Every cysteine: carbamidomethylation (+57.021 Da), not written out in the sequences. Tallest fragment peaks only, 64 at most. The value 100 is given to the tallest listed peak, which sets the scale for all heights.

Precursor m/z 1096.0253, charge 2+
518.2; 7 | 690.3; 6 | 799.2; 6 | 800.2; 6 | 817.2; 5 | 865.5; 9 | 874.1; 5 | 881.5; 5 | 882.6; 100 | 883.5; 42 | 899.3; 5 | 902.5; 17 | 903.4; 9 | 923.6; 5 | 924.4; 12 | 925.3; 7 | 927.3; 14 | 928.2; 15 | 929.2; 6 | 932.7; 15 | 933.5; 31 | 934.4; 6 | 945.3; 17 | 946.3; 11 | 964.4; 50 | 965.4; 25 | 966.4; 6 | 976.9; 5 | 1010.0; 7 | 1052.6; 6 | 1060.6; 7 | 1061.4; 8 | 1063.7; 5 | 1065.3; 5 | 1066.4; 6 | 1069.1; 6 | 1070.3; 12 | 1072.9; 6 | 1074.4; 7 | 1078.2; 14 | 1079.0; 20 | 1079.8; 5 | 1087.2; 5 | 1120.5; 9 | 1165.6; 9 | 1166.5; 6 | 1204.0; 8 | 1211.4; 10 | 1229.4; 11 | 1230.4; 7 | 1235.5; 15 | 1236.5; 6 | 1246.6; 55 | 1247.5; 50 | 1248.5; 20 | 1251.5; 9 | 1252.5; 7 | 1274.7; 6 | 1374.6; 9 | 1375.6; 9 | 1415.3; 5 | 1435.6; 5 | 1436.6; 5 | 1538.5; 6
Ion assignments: y15 2+ = 882.6, y11 = 1246.6, y11 iso1 = 1247.5, b7 = 945.3, b7-NH3 = 928.2, b7-H2O = 927.3, b7 iso1 = 946.3, y12 iso1 = 1375.6, y12 = 1374.6, b7-NH3 iso1 = 929.2, y6 = 690.3, b6-H2O = 799.2, precursor-H2O 2+ = 1087.2, b6 = 817.2
Peptide: YYTPEYQPQDTDILAAFR, probability 0.75
Neutral mass: 2190.036 Da

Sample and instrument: Digestion was done with trypsin. Peptides were fragmented with CID. Fragment m/z values are accurate only to about 0.5.